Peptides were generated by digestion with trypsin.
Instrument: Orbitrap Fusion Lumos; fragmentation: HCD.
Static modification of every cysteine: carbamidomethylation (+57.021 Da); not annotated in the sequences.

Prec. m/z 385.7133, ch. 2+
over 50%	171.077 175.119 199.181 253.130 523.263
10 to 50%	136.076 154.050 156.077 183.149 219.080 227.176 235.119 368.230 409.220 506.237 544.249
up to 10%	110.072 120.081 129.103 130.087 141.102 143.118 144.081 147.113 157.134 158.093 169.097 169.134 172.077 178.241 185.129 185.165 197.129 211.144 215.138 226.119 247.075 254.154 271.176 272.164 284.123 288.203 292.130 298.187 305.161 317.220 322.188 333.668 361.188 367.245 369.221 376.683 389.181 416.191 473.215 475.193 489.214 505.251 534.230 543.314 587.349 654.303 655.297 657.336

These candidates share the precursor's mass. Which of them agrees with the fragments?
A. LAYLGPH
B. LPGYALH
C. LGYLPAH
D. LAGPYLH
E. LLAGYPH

Answer: E, LLAGYPH. Number of matched b and y ions: 4 for A, 3 for B, 2 for C, 3 for D and 7 for E.

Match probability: 0.99
Peak annotations: 156.077 y1, 253.130 y2, 416.191 y3, 473.215 y4, 544.249 y5, 657.336 y6, 227.176 b2, 235.119 y2-18, 199.181 a2, 292.130 int. AGY, 389.181 int. AGYP, 110.072 imm(H), 136.076 imm(Y)